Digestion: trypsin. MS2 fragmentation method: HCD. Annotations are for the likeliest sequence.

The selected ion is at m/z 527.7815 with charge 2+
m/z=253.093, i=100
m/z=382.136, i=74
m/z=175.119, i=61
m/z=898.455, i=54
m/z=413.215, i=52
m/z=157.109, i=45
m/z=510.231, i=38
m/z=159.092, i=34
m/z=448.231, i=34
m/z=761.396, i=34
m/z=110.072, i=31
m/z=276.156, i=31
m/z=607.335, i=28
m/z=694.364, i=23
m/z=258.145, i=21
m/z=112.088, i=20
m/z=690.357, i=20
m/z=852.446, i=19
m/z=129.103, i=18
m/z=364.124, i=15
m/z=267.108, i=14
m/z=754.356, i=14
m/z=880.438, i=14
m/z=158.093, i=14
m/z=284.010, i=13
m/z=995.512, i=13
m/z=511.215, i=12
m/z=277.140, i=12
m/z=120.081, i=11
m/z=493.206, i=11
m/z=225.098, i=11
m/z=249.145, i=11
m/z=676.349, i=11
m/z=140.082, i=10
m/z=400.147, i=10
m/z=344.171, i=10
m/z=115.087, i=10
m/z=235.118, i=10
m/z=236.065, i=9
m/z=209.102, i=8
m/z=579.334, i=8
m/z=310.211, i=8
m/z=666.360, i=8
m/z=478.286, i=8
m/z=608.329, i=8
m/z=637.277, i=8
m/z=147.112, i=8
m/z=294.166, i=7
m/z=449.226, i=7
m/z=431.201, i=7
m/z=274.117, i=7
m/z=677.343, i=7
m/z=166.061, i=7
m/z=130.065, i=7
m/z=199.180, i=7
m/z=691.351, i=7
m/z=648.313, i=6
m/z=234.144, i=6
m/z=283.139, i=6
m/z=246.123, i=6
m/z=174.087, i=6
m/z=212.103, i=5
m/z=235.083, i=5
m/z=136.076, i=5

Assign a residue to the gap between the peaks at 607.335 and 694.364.
It works out to 87.029, which fits serine (S) (residue mass 87.032).

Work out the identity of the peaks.
y1 = 175.12, y7 = 898.46, y1-H2O = 157.11, imm W = 159.09, y3 = 448.23, y6 = 761.40, imm H = 110.07, b2-H2O = 276.16, b5 = 607.34, b6 = 694.36, imm R-NH3 = 112.09, y5 = 690.36, a7 = 852.45, b7 = 880.44, y1-NH3 = 158.09, b2-NH3 = 277.14, b6-H2O = 676.35, y2-NH3 = 344.17, a5 = 579.33, b4 = 478.29, b2 = 294.17, y3-NH3 = 431.20, b6-NH3 = 677.34

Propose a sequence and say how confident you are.
1. RHALESWR (0.99)

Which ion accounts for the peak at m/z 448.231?
For m/z 448.231, the assignment is y3: the last 3 residues (SWR), charge 1+.

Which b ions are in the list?
b2, b4, b5, b6 and b7.

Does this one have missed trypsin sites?
1, C-terminal to R1.

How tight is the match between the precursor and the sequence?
+1.6 ppm, based on a calculated m/z of 527.7807.